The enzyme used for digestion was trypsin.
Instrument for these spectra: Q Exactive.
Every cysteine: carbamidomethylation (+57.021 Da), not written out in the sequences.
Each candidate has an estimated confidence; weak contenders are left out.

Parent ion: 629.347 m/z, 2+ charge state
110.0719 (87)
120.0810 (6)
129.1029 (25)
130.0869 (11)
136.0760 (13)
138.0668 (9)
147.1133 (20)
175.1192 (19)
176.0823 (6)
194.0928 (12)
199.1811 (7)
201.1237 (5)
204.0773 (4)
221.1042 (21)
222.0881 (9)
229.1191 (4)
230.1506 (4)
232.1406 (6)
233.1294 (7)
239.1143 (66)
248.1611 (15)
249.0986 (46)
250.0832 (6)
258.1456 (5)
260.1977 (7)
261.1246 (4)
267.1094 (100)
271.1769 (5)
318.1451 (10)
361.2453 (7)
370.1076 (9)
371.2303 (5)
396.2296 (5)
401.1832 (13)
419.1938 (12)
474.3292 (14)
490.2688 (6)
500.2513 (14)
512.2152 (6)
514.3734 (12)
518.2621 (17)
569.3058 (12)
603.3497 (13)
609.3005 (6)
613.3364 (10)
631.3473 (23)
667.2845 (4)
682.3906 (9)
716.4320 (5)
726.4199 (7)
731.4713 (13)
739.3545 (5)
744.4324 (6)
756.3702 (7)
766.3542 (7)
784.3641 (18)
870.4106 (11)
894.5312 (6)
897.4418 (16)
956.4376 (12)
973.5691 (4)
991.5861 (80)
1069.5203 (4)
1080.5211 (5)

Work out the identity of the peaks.
* 110.0719 = imm(H)
* 129.1029 = y1-18
* 130.0869 = y1-17
* 136.0760 = imm(Y)
* 147.1133 = y1
* 230.1506 = y2-18
* 233.1294 = internal PY-28
* 239.1143 = a2
* 248.1611 = y2
* 249.0986 = b2-18
* 258.1456 = internal GTV
* 261.1246 = internal PY
* 267.1094 = b2
* 318.1451 = internal PYG
* 361.2453 = y3
* 371.2303 = internal GTVL
* 419.1938 = internal PYGT
* 474.3292 = y4
* 518.2621 = internal PYGTV
* 631.3473 = internal PYGTVL
* 667.2845 = b6-18
* 731.4713 = y7
* 756.3702 = a7
* 766.3542 = b7-18
* 784.3641 = b7
* 894.5312 = y8
* 897.4418 = b8
* 973.5691 = y9-18
* 991.5861 = y9

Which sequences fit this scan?
HEPYGTVLLTK (prob. 0.99)
Another precursor seems to contribute: LSRPDIHLGLCGEHGAR, charge 3, m/z 629.99; its peaks: y1 175.1192, b2 201.1237, b5 569.3058, b6 682.3906, y9 956.4376, y10 1069.5203